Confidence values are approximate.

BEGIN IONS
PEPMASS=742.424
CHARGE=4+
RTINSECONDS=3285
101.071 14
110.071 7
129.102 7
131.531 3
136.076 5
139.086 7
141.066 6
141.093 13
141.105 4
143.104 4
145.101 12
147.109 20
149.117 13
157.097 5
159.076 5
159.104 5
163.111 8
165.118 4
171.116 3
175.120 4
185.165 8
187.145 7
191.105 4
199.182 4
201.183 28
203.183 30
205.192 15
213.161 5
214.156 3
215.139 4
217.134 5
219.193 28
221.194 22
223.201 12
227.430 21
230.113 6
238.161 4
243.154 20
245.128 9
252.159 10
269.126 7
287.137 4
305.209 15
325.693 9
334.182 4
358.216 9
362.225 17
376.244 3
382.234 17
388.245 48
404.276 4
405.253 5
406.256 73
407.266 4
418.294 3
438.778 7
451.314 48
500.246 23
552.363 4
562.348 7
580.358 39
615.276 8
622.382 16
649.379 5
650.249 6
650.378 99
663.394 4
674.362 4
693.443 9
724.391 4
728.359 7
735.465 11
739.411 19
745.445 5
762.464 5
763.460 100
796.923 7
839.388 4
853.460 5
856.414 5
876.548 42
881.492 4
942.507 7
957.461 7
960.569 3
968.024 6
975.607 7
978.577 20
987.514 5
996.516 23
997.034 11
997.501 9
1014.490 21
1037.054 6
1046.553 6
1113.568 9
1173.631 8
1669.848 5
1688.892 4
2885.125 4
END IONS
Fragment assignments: 451.31 is y(1), 580.36 is y(2), 693.44 is y(3), 978.58 is y(6), 739.41 is y(10)^2, 796.92 is y(11)^2, 853.46 is y(12)^2, 968.02 is y(14)^2, 996.52 is y(15)^2, 406.26 is b(1), 650.38 is b(3), 763.46 is b(4), 876.55 is b(5), 975.61 is b(6), 562.35 is y(2)-18, 960.57 is y(6)-18, 674.36 is y(9)-17^2, 1688.89 is y(12)-17, 987.51 is y(15)-18^2, 1037.05 is y(16)-18^2, 745.45 is b(4)-18, 622.38 is a(3), 735.47 is a(4), 129.10 is int VG-28, 141.07 is int GT-18, 157.10 is int VG, 159.08 is int GT, 185.17 is int LV-28, 187.15 is int TI-28, 213.16 is int LV, 215.14 is int TI, 217.13 is int PF-28, 230.11 is int TQ, 245.13 is int PF, 500.25 is int DLRD, 101.07 is Imm-Q, 305.21 is intact tag
Proposed sequence: (itraq8)-TPFLLVGTQIDLRDDPSTIEK(itraq8) (prob. 99%)
Modifications: an iTRAQ 8-plex tag on the N-terminus and an iTRAQ 8-plex tag on K21 | Formula: C119[13C]14H220N32[15N]2O41 | Matched intensity: 53% | Backbone bonds with an ion: 13 of 20 | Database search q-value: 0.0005

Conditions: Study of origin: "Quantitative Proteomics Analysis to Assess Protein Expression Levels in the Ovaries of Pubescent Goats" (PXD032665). This sample is of Capra hircus origin. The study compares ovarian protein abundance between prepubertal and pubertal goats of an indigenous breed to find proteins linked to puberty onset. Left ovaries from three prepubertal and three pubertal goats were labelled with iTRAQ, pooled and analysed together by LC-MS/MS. Conditions of this sample: strain: Anhui white goat; material: ovary; itraq mix: prepubertal and pubertal ovaries. Protein cleavage by trypsin. The mass spectrometer was Q Exactive HF.